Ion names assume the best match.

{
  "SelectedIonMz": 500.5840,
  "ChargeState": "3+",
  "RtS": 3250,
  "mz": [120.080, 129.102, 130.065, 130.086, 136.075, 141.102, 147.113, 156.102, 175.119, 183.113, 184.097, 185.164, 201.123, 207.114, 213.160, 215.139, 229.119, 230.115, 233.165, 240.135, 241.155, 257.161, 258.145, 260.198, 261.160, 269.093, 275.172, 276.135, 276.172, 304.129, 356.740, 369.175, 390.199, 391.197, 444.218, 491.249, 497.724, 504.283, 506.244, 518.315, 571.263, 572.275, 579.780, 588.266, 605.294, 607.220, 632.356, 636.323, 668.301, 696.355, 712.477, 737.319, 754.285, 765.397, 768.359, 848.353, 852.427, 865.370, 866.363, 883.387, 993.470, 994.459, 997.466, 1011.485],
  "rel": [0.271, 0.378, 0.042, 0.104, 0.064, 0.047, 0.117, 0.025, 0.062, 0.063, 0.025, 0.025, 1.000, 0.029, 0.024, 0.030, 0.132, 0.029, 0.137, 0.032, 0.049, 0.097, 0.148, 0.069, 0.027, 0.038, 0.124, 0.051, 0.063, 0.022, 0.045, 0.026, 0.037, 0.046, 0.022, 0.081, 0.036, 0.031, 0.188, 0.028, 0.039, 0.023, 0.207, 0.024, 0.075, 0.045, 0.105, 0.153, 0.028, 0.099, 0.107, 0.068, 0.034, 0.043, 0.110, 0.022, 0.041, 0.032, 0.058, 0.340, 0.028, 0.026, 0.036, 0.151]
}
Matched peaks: 201.123 -> a2, 129.102 -> y1-H2O, 883.387 -> y7, 120.080 -> immonium F, 579.780 -> y9 2+, 506.244 -> y8 2+, 636.323 -> y10 2+, 1011.485 -> y8, 258.145 -> y2-NH3, 233.165 -> internal-LF-CO, 229.119 -> b2, 275.172 -> y2, 147.113 -> y1, 768.359 -> y6, 130.086 -> y1-NH3, 257.161 -> y2-H2O, 491.249 -> y4, 605.294 -> y5, 136.075 -> immonium Y, 276.172 -> internal-FK, 866.363 -> y7-NH3, 391.197 -> internal-FKD, 571.263 -> y9-NH3 2+, 390.199 -> y3, 497.724 -> y8-NH3 2+, 865.370 -> y7-H2O, 504.283 -> internal-LFKD, 993.470 -> y8-H2O, 261.160 -> internal-LF, 994.459 -> y8-NH3, 588.266 -> y5-NH3
Candidates:
1) DLLFKDYNTDQK 0.99
Modified residues: none; Theoretical neutral mass: 1498.7304 Da; Intensity explained: 75%; Backbone bonds with an ion: 10 of 11; Source protein: Mitochondrial porin (KIW84_011940, A0A9D5BGC6); Position in protein: 17-28; Measured neutral mass: 1498.730 Da; Order not shown by the fragments: D1-L2

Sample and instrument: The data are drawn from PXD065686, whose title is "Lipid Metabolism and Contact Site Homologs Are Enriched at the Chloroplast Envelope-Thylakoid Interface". This one is from Lathyrus oleraceus. Sample details: material: chloroplast membrane fraction; extract: sucrose gradient membrane fraction, in-gel tryptic digest. Proteins were digested with trypsin. Measured on Orbitrap Eclipse.